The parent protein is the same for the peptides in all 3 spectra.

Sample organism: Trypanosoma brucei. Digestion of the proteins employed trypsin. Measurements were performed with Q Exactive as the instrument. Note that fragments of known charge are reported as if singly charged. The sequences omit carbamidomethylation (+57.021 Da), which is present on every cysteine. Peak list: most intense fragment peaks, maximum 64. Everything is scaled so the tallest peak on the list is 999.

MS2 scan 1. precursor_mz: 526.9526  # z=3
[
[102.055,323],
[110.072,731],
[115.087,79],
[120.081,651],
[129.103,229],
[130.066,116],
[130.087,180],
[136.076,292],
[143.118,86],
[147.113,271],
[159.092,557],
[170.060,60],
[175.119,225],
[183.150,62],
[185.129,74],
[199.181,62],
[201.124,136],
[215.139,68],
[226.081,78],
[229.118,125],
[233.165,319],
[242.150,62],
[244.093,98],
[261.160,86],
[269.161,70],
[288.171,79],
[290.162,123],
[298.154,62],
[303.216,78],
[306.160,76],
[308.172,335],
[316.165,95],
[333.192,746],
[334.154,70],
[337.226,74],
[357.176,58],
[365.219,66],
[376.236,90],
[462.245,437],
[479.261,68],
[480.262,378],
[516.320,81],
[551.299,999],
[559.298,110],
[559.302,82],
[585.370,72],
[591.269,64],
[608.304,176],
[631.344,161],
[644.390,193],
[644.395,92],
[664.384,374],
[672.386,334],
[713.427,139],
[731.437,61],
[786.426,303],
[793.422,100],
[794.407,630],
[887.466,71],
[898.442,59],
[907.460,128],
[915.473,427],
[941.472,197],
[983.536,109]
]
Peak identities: y1 = 147.113 | y2 = 333.192 | y3 = 480.262 | y4 = 551.299 | y5 = 664.384 | y6 = 793.422 | y7 = 907.460 | y9^2 = 559.302 | b3 = 308.172 | b5 = 462.245 | b6 = 559.298 | b7 = 672.386 | b8 = 786.426 | b9 = 915.473 | y1-18 = 129.103 | y1-17 = 130.087 | y2-17 = 316.165 | b3-18 = 290.162 | b9-17 = 898.442 | a2 = 143.118 | a7 = 644.390 | int. IA = 185.129 | int. NE-18 = 226.081 | int. NE = 244.093 | int. FW-28 = 306.160 | int. FW = 334.154 | int. LNE = 357.176 | int. PGPL = 365.219 | int. PGPLN = 479.261 | int. PGPLNE = 608.304 | immonium E = 102.055 | immonium H = 110.072 | immonium F = 120.081 | immonium W = 159.092
Putative peptide: GIHPGPLNEIAFWK
Assignment confidence: 0.99

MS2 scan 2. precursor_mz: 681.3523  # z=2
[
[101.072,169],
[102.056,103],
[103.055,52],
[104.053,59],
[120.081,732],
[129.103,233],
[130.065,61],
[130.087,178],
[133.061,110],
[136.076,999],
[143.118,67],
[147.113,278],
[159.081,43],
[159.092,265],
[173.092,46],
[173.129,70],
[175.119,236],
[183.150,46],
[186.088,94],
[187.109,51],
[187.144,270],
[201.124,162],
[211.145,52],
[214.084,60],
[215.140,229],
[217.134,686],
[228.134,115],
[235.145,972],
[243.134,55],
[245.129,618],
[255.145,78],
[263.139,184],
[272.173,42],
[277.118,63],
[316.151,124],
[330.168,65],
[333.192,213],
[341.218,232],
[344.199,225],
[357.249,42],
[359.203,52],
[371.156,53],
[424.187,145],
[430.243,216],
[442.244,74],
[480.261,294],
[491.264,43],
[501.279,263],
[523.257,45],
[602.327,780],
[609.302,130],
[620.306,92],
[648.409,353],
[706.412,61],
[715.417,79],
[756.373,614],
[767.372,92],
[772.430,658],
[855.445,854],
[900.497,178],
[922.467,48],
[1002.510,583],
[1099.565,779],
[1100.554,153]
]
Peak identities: y1 = 147.113 | y2 = 333.192 | y3 = 480.261 | y4 = 609.302 | y5 = 756.373 | y6 = 855.445 | y7 = 1002.510 | y8 = 1099.565 | b2 = 263.139 | y1-18 = 129.103 | y1-17 = 130.087 | b2-18 = 245.129 | a2 = 235.145 | int. FE = 277.118 | int. VPF = 344.199 | int. FEF = 424.187 | int. PFVF = 491.264 | int. FVFE = 523.257 | int. PFVFE = 620.306 | int. PFVFEF = 767.372 | immonium E = 102.056 | immonium F = 120.081 | immonium Y = 136.076 | immonium W = 159.092
Putative peptide: YVPFVFEFWK
Assignment confidence: 0.99

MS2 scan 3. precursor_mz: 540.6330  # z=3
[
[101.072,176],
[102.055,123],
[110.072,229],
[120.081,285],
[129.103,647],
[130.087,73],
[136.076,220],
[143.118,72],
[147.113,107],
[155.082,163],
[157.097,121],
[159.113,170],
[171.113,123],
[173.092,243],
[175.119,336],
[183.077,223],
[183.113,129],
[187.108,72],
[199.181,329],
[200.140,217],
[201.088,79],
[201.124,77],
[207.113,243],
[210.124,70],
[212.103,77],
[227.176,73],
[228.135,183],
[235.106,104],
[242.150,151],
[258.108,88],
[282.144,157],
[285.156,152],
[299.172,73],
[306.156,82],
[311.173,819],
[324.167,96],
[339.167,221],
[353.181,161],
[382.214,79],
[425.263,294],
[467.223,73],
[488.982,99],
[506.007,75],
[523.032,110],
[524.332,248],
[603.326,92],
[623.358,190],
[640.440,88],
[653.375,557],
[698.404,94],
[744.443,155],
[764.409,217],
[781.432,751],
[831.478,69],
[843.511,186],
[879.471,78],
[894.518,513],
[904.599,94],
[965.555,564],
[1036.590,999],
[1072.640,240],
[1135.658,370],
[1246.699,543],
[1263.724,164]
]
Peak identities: y1 = 175.119 | y3 = 425.263 | y4 = 524.332 | y5 = 653.375 | y6 = 781.432 | y7 = 894.518 | y8 = 965.555 | y9 = 1036.590 | y10 = 1135.658 | y11 = 1263.724 | b2 = 201.088 | b3 = 258.108 | y6-17 = 764.409 | y6-18^2 = 382.214 | y11-17 = 1246.699 | y11-18^2 = 623.358 | b2-18 = 183.077 | b4-18 = 339.167 | b5-18 = 467.223 | a1 = 102.055 | a2 = 173.092 | int. GV-28 = 129.103 | int. VA-28 = 143.118 | int. GV = 157.097 | int. VA = 171.113 | int. VQ-28 = 200.140 | int. VQ = 228.135 | int. LQ = 242.150 | int. GVQ = 285.156 | int. QVA = 299.172 | immonium Q = 101.072 | immonium H = 110.072
Putative peptide: EAGVQVAALQEVLHR
Assignment confidence: 0.99

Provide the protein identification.
Dynein heavy chain, putative (Tb11.02.0760, Q386I6).